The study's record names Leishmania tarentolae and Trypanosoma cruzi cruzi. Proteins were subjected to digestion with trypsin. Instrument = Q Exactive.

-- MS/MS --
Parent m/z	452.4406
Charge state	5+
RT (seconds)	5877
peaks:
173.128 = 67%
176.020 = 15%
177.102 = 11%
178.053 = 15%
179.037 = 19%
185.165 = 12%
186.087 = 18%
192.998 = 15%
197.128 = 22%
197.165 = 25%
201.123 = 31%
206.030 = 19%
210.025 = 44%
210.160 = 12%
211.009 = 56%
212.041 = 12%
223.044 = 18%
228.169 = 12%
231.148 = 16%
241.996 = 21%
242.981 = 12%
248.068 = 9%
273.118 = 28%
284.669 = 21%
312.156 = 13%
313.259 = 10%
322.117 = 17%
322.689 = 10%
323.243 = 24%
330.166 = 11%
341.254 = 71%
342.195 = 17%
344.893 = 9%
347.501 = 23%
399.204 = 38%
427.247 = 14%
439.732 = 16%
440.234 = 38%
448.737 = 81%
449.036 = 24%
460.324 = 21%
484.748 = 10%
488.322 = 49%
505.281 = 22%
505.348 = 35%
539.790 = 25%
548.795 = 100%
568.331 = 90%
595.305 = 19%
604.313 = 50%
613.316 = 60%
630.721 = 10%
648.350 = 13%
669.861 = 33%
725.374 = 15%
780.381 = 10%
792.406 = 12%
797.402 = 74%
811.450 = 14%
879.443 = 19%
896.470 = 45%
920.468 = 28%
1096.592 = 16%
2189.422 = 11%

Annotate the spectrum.
173.128 (int SI-CO), 186.087 (int GQ), 201.123 (int SI), 210.160 (b2-H2O), 228.169 (b2), 248.068 (int C[+57.0215]S), 273.118 (int SGQ), 284.669 (y4++), 312.156 (int IES-H2O), 313.259 (a3), 323.243 (b3-H2O), 330.166 (int IES), 341.254 (b3), 399.204 (y6++), 439.732 (y7-H2O++), 448.737 (y7++), 449.036 (p-NH3^5), 488.322 (b4), 505.281 (y8++), 539.790 (y9-H2O++), 548.795 (y9++), 568.331 (y4), 604.313 (y10-H2O++), 613.316 (y10++), 648.350 (b5), 669.861 (y11++), 725.374 (y12-NH3++), 780.381 (y6-NH3), 792.406 (b7), 797.402 (y6), 879.443 (y7-NH3), 896.470 (y7), 920.468 (b8), 1096.592 (y9)

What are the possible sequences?
KVLFC[+57.0215]SGQIESIVNDHRQK [99%]

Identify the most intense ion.
The ion at m/z 548.795 is y9++, corresponding to the last 9 residues (SIVNDHRQK), charge 2+.

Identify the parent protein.
Putative 2-oxoglutarate dehydrogenase subunit (C3747_9g293, A0A2V2XGN7, Trypanosoma cruzi), residues 877 to 895 (shared; other genes: 3).

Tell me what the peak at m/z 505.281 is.
Peak m/z 505.281 -> y8++: the last 8 residues (IVNDHRQK), charge 2+.